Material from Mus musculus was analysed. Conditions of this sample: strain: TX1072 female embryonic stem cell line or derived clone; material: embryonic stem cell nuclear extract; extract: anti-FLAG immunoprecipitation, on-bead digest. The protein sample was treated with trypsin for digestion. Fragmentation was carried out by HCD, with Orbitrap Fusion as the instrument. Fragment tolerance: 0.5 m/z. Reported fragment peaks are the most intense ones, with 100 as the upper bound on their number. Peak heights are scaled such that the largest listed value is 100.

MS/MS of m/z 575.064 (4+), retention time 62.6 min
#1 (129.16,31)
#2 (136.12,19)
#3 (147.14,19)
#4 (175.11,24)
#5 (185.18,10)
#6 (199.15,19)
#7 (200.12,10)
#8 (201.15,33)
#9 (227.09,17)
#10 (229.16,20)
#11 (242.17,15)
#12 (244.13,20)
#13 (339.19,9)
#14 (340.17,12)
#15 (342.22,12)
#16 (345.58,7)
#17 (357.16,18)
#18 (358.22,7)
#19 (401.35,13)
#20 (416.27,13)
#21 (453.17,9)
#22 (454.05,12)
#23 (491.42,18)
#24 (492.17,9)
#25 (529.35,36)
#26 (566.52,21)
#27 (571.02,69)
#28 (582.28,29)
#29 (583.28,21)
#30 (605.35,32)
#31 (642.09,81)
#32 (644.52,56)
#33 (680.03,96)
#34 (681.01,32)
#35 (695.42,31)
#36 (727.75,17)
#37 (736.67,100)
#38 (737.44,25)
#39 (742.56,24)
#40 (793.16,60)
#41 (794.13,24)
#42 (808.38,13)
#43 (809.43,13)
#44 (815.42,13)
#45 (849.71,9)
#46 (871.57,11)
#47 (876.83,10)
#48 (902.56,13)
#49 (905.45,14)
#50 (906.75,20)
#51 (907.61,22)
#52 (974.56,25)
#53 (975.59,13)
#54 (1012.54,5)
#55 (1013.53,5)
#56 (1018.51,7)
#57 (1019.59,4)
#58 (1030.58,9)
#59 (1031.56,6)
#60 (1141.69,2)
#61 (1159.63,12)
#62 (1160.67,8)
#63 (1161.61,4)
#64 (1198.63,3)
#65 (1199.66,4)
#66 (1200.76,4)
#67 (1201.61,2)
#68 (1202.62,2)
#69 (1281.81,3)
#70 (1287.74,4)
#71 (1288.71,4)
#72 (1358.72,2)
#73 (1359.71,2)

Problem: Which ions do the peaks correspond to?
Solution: 147.14: y1 | 416.27: y3 | 529.35: y4 | 1030.58: y8 | 1159.63: y9 | 1287.74: y10 | 1358.72: y11 | 680.03: y11 2+ | 736.67: y12 2+ | 491.42: y12 3+ | 793.16: y13 2+ | 849.71: y14 2+ | 605.35: y15 3+ | 244.13: b2 | 357.16: b3 | 129.16: y1-H2O | 1012.54: y8-H2O | 1141.69: y9-H2O | 1018.51: y17-H2O 2+ | 227.09: b2-NH3 | 339.19: b3-H2O | 340.17: b3-NH3 | 582.28: b5-H2O | 695.42: b6-H2O | 808.38: b7-H2O | 809.43: b7-NH3 | 644.52: y5 or y10 2+ | 1031.56: y8 isotope | 1160.67: y9 isotope | 1288.71: y10 isotope | 1359.71: y11 isotope

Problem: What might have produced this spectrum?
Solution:
- QDLQDLLIAKEEQEDLLRK, probability 99%

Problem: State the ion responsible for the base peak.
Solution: The peak at m/z 736.67 is the ion y12 2+, which here means the last 12 residues (IAKEEQEDLLRK), charge 2+.

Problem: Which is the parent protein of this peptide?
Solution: Cingulin-like protein 1 (Cgnl1, Q6AW69), residues 733 to 751.

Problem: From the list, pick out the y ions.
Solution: y1, y3, y4, y8, y9, y10, y11, y12, y13, y14 and y15.

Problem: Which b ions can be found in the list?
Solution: b2 and b3.